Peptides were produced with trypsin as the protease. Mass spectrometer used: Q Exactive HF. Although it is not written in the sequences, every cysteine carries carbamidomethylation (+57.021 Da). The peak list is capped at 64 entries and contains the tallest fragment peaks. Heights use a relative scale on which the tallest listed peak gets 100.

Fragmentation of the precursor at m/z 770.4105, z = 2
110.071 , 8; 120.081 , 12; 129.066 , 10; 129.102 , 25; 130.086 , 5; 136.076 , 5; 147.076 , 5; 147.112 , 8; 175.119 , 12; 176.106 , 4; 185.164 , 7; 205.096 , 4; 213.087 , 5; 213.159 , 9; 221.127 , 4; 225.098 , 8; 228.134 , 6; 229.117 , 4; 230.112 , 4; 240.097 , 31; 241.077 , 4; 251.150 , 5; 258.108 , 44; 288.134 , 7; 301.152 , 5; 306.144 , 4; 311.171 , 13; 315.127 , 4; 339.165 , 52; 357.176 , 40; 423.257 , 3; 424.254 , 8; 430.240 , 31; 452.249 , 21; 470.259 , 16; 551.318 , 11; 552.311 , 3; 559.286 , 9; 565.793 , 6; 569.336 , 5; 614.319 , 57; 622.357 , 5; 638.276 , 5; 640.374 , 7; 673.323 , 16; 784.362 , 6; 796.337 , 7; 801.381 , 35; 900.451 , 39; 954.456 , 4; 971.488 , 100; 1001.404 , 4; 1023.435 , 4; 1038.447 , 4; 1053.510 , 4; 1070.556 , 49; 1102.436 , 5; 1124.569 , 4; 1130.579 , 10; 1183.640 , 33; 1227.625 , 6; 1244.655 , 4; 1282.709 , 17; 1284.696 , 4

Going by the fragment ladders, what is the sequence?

The neutral mass of the precursor (m/z 770.4105, 2+) is 1538.806 Da.

From a start of water plus a proton (19.018), the y ions read from the C-terminal end:
y1 175.119: +156.101 = R
y? 430.240: +255.121 = residues not identified by this step
y? 559.286: +129.046 = E
y? 673.323: +114.037 = N
y? 801.381: +128.058 = Q
y? 900.451: +99.070 = V
y? 971.488: +71.037 = A
y? 1070.556: +99.068 = V
y? 1183.640: +113.084 = L/I
y? 1282.709: +99.069 = V
Gap from the last y ion to MH+: 257.10 = a gap that fits A + W, or E + Q (order open)

b series | from N-terminus | start H+ (1.007):
b2 258.108: +257.101 = a gap that fits A + W, or C(+57.02) + P, or E + Q (order open)
b3 357.176: +99.068 = V
b4 470.259: +113.083 = L/I

These steps get as far as <257.101>VLVAVQNE<255.121>R, leaving the gaps open. Each L may be isoleucine.

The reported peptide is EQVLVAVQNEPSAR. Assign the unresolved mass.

Gap 257.101 -> EQ (257.101)
Gap 255.121 -> PSA (255.122)
Total: 1538.805 Da calculated, 1538.806 Da from the precursor.

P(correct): 99%
Peak annotations: 175.119 (y1) | 185.164 (VL-CO internal) | 213.159 (VL internal) | 228.134 (QV internal) | 230.112 (a2) | 240.097 (b2-H2O) | 258.108 (b2) | 339.165 (b3-H2O) | 357.176 (b3) | 430.240 (y4) | 452.249 (b4-H2O) | 470.259 (b4) | 551.318 (b5-H2O) | 559.286 (y5) | 622.357 (b6-H2O) | 673.323 (y6) | 784.362 (y7-NH3) | 801.381 (y7) | 900.451 (y8) | 954.456 (y9-NH3) | 971.488 (y9) | 1070.556 (y10) | 1183.640 (y11) | 1282.709 (y12)